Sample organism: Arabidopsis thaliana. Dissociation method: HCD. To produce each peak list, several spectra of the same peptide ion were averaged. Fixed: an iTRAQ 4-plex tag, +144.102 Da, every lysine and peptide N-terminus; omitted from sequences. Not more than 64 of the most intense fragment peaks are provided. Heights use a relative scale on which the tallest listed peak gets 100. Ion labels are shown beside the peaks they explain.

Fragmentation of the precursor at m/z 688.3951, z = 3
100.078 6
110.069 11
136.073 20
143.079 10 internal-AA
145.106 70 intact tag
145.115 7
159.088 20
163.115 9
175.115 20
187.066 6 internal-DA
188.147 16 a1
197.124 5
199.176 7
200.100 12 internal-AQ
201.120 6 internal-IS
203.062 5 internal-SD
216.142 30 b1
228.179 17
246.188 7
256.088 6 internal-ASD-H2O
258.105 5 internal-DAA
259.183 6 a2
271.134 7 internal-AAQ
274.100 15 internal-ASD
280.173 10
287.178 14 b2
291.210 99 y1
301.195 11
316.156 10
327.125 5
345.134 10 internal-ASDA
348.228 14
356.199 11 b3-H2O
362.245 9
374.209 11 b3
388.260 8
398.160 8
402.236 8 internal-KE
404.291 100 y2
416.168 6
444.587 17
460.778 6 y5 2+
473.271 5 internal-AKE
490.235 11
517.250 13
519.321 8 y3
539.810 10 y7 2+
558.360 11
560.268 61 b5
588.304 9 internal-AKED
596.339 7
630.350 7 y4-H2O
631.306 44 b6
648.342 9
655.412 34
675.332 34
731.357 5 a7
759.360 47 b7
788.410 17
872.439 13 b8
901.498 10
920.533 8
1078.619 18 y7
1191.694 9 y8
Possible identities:
1) AASDAAQLISAKEDIK - high, 99%
Mods: only the fixed ones
Theoretical neutral mass: 2062.1636 Da
Explained intensity: 64%
Taxon: Arabidopsis thaliana
Stretches of unproven order: D4-A5, S10-A11, K12-E13